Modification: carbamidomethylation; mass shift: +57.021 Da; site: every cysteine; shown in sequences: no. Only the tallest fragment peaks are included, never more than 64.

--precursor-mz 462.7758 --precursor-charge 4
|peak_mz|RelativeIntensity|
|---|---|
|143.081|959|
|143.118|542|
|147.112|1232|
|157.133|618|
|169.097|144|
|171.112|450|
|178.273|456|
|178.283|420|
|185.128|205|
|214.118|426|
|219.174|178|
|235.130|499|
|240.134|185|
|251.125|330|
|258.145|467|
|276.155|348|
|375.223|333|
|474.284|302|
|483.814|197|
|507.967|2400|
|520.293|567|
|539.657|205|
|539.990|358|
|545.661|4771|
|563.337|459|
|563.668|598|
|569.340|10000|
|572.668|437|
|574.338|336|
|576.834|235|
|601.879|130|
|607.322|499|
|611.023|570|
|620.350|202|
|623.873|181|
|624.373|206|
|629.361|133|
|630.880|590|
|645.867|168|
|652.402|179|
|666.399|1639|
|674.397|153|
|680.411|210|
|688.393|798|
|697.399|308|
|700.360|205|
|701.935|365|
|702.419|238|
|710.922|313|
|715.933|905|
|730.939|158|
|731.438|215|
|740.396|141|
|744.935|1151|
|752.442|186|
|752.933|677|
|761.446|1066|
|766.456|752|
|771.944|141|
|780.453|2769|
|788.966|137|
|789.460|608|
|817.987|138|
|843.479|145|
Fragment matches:
143.081 → b1
147.112 → y1
157.133 → int(AL-CO)
185.128 → int(AL)
214.118 → b2
258.145 → y2-H2O
276.155 → y2
375.223 → y3
474.284 → y12+++
507.967 → y13+++
545.661 → y14+++
569.340 → y15+++
645.867 → y11-NH3++
710.922 → y12++
740.396 → y6
752.442 → y13-H2O++
752.933 → y13-NH3++
761.446 → y13++
817.987 → y14++
Putative IDs: {"[+43.0058]-VALTLARLARHVEVEK": "fairly high, 85%"}
Modified residues: carbamylation on the N-terminus | Formula: C81H142N26O23 | Matched intensity: 55% | Backbone bonds with an ion: 8 of 15 | Order not shown by the fragments: L5-R10, H11-E13

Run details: Species in the dataset: Homo sapiens and Mus musculus. Experimental condition: genotype: JMJD5 catalytically dead mutant. The protease used was trypsin. Peptides were fragmented with HCD and the spectra were recorded on Orbitrap Fusion Lumos.